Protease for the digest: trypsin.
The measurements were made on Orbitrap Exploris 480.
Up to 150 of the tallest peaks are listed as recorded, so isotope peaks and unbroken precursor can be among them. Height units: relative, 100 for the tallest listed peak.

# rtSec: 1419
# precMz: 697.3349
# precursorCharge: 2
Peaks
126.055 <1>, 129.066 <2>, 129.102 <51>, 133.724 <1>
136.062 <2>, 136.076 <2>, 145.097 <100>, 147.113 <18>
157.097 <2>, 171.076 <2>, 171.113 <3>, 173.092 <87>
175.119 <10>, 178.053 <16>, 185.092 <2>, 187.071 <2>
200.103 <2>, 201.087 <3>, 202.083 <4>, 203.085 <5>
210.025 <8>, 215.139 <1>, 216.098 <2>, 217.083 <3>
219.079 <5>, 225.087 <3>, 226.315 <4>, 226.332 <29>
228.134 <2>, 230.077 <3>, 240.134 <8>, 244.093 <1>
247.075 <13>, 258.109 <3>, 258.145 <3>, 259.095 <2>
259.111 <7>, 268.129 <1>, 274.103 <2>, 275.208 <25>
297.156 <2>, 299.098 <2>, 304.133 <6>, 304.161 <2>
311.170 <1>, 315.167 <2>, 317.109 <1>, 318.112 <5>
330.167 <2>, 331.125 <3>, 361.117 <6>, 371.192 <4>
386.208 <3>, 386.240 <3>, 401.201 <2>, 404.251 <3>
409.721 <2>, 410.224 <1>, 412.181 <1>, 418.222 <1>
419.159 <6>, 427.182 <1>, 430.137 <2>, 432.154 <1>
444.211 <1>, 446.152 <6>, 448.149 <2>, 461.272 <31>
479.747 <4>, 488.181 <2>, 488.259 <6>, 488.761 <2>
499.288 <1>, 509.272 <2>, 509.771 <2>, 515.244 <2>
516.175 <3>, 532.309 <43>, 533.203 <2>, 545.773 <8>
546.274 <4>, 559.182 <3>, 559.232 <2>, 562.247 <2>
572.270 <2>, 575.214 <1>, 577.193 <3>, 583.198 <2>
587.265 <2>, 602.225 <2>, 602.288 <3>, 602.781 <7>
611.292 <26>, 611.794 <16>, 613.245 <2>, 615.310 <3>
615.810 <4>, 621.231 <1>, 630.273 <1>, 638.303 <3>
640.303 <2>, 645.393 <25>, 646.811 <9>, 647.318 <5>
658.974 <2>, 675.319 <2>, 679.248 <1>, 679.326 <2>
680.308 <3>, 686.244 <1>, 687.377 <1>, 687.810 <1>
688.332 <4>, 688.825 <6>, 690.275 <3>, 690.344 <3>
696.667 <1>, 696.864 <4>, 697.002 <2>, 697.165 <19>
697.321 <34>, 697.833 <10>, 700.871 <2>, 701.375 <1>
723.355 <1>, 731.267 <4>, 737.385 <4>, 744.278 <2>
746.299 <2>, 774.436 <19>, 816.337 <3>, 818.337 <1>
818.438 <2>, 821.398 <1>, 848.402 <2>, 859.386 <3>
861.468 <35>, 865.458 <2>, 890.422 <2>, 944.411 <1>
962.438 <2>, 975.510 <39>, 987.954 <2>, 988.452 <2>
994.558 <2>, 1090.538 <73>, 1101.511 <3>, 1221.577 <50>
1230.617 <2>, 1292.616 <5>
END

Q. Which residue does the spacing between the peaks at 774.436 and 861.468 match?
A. Gap of 87.032 observed, consistent with residue mass 87.032 for serine (S).

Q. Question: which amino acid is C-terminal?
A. Lysine [K].

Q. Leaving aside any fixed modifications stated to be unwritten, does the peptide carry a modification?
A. Modifications to report: none.

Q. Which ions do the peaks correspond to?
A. 129.066 internal AG, 129.102 y1-H2O, 145.097 a2, 147.113 y1, 173.092 b2, 187.071 internal GE, 202.083 internal NS, 203.085 internal AM, 217.083 internal SE, 219.079 internal MD-CO, 230.077 internal DN, 240.134 internal EK-H2O, 247.075 internal MD, 258.109 internal AGE, 258.145 internal EK, 275.208 y2, 297.156 internal GEK-H2O, 299.098 internal DNS-H2O, 304.133 b3, 315.167 internal GEK, 317.109 internal DNS, 318.112 internal AMD, 330.167 internal SEI, 331.125 internal NSE, 361.117 internal MDN, 371.192 internal EIAG, 386.240 y3-H2O, 401.201 internal SEIA, 404.251 y3, 419.159 b4, 432.154 internal AMDN, 444.211 internal NSEI, 446.152 internal DNSE, 448.149 internal MDNS, 461.272 y4, 479.747 y9-NH3 2+, 488.259 y9 2+, 488.761 y9 2+ isotope, 516.175 b5-NH3, 532.309 y5, 533.203 b5, 545.773 y10 2+, 546.274 y10 2+ isotope, 602.225 b6-H2O, 602.288 y11-H2O 2+, 602.781 y11-NH3 2+, 611.292 y11 2+, 611.794 y11 2+ isotope, 638.303 y12-NH3 2+, 645.393 y6, 646.811 y12 2+, 647.318 y12 2+ isotope, 688.332 precursor-H2O 2+, 688.825 precursor-NH3 2+, 731.267 b7-H2O, 774.436 y7, 861.468 y8, 975.510 y9, 1090.538 y10, 1221.577 y11, 1292.616 y12

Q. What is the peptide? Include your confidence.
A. TAMDNSEIAGEKK [99%]

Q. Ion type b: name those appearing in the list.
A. b2, b3, b4 and b5.

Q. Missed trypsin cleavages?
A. The number of missed sites is 1: after K12.

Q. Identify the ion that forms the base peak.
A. m/z 145.097 is due to a2, that is, the first 2 residues (TA), charge 1+, minus CO.

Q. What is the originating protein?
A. MICOS complex subunit Mic60 (Immt, Q3KR86), residues 210 to 222.